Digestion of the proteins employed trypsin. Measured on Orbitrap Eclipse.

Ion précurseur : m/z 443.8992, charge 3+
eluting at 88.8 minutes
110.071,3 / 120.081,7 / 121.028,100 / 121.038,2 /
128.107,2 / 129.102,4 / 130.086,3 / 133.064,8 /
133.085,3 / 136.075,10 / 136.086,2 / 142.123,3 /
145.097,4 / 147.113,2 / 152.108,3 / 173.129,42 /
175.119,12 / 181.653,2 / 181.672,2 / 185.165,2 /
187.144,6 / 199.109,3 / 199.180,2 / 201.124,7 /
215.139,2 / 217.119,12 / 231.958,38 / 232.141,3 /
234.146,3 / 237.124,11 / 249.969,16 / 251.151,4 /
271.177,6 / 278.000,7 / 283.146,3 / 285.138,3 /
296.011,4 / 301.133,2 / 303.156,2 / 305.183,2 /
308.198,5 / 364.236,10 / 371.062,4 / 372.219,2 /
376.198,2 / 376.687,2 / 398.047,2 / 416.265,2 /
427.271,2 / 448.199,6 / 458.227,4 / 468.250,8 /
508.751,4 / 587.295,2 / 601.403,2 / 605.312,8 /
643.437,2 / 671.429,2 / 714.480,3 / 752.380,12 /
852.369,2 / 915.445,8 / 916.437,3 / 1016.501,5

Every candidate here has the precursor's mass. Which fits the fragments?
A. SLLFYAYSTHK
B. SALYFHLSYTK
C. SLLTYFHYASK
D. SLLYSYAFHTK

C. Matches (b and y ions) = 4 for A, 1 for B, 13 for C and 4 for D.

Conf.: 0.99
Peak annotations: {"147.113": "y1 +K", "234.146": "y2 +S", "305.183": "y3 +A", "468.250": "y4 +Y", "605.312": "y5 +H", "303.156": "y5(2+)", "752.380": "y6 +F", "376.687": "y6(2+)", "915.445": "y7 +Y", "458.227": "y7(2+)", "1016.501": "y8 +T", "508.751": "y8(2+)", "201.124": "b2 +SL", "129.102": "y1-18", "130.086": "y1-17", "217.119": "y2-17", "587.295": "y5-18", "173.129": "a2", "448.199": "int YFH", "110.071": "imm(H)", "120.081": "imm(F)", "136.075": "imm(Y)"}